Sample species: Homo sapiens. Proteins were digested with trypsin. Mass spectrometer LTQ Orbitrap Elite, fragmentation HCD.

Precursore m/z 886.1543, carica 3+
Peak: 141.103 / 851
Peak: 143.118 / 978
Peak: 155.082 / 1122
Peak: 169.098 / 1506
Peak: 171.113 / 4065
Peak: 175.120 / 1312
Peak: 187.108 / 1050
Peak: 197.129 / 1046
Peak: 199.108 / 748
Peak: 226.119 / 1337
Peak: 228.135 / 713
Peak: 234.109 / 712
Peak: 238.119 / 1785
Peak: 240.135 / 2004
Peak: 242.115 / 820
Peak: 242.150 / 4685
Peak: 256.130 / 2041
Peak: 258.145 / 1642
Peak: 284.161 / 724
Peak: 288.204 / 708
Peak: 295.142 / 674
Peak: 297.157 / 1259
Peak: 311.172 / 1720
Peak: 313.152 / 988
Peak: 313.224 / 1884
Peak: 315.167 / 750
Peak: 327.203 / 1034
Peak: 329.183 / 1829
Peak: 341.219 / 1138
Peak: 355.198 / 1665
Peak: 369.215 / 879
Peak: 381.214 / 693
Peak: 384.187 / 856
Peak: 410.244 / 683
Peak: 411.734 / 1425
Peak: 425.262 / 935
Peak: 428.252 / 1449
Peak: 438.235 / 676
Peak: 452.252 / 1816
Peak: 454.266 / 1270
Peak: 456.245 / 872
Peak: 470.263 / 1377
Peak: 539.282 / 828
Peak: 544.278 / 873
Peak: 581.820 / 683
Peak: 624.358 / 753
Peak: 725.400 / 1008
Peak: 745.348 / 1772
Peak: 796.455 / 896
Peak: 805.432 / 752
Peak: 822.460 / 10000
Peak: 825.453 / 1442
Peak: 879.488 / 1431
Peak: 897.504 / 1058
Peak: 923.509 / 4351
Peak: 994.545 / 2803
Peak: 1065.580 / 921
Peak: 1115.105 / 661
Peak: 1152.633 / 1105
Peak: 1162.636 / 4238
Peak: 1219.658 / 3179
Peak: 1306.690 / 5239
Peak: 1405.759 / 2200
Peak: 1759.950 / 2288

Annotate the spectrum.
141.103	int PA-CO
143.118	a2
155.082	int PG
169.098	int PA
171.113	b2
175.120	y1
187.108	int VS
199.108	int TP
226.119	int GPA
228.135	int GAV
238.119	int PGT-H2O
240.135	int PAA
242.115	int SPG
242.150	b3
256.130	int PGT
258.145	int AVS
284.161	int VSP
288.204	y2
297.157	int GPAA
313.152	int SGPA
313.224	a4
315.167	int GAVS
341.219	b4
355.198	int AVSP
369.215	int PGTL
410.244	b5-H2O
411.734	y7^2
425.262	y3
428.252	b5
438.235	int PAATP
454.266	int PTGVV
470.263	int PGTLT
539.282	int PAATPT
581.820	y11^2
624.358	y5
725.400	y6
796.455	b9
805.432	y7-NH3
822.460	y7
879.488	b10-H2O
897.504	b10
923.509	y8
1065.580	y10
1115.105	y23^2
1152.633	b13
1162.636	y11
1219.658	y12
1306.690	y13
1405.759	y14
1759.950	y18

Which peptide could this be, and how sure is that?
1. LGAVSPGTLTPTGVVSGPAATPTAQHLR: 0.99

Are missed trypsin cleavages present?
No, none.